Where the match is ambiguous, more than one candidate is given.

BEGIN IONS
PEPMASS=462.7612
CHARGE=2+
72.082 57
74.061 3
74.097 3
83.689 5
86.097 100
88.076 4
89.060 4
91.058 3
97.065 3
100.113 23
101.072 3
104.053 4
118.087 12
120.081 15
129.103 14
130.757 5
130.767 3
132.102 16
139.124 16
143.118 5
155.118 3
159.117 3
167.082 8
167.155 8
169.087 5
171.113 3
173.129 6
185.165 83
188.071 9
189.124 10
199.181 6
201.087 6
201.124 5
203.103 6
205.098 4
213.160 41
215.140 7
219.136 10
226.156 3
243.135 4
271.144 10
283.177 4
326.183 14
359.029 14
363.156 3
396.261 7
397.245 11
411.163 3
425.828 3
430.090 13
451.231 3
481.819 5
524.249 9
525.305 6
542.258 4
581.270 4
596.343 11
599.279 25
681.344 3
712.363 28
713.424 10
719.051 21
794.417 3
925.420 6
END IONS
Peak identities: 72.082 is V immonium; 86.097 is L/I immonium; 132.102 is y1; 171.113 is y2-H2O; 185.165 is a2; 189.124 is y2; 213.160 is b2; 326.183 is y3; 411.163 is internal GSEH; 524.249 is y5-H2O; 542.258 is y5; 581.270 is y6-H2O; 599.279 is y6; 712.363 is y7
Likeliest peptide: VLIGSEHGL (prob. 0.99)
Modifications: none; Elemental formula: C41H69N11O13; Precursor mass error: +0.2 ppm; Intensity explained: 53%; Cleavages seen: 6 of 8; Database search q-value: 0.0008; Protein match: Elongator complex protein 1 (ELP1, O95163); Residues: 33-41

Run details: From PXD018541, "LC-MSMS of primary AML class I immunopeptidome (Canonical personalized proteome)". Sample: Homo sapiens. Experimental condition: material: xenograft tumor from NSG mouse; clinical group: acute myeloid leukemia; extract: MHC class I peptides. Undigested sample; no protease applied. Acquired on Q Exactive HF.